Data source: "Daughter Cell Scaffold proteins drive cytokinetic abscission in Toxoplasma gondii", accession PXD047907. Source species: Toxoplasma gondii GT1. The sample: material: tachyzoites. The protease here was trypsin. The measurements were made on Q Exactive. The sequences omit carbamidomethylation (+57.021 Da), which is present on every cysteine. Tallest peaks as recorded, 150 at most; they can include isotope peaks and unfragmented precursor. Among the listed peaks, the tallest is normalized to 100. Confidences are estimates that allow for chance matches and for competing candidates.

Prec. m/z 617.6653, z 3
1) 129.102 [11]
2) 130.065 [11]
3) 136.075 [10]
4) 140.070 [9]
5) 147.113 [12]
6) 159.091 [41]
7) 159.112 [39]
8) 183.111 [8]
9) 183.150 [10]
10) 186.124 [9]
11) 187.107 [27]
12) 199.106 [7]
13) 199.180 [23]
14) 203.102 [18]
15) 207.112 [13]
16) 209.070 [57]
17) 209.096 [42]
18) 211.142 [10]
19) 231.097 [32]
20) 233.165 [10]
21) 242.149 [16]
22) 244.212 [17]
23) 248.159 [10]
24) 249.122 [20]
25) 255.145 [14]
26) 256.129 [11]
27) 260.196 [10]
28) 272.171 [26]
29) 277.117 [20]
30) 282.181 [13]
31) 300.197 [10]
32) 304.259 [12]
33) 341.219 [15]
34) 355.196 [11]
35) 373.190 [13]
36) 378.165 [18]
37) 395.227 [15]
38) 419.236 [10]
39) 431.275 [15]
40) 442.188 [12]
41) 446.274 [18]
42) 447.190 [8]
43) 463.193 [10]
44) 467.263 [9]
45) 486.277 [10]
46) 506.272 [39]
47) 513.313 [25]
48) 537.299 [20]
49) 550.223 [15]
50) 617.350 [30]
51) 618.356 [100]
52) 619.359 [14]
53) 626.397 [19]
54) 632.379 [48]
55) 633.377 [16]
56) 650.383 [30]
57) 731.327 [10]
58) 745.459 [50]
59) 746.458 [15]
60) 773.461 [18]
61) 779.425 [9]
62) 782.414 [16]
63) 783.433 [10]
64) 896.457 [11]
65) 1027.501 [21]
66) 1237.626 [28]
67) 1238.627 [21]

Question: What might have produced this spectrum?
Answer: SVSVLQPLMNYLSFPR (confident)

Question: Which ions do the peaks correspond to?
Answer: immonium Y at 136.075, a2 at 159.112, b2 at 187.107, y2-NH3 at 255.145, b3-H2O at 256.129, y2 at 272.171, b4-H2O at 355.196, y3 at 419.236, y4 at 506.272, y6 at 782.414, y7 at 896.457, y8 at 1027.501, y10 at 1237.626, y10 iso1 at 1238.627
Apparently also in the isolation window: LINVVDELRDVGLQQFIQLPR (4+), giving b3 at 341.219, y4 at 513.313, y5 at 626.397, y6 at 773.461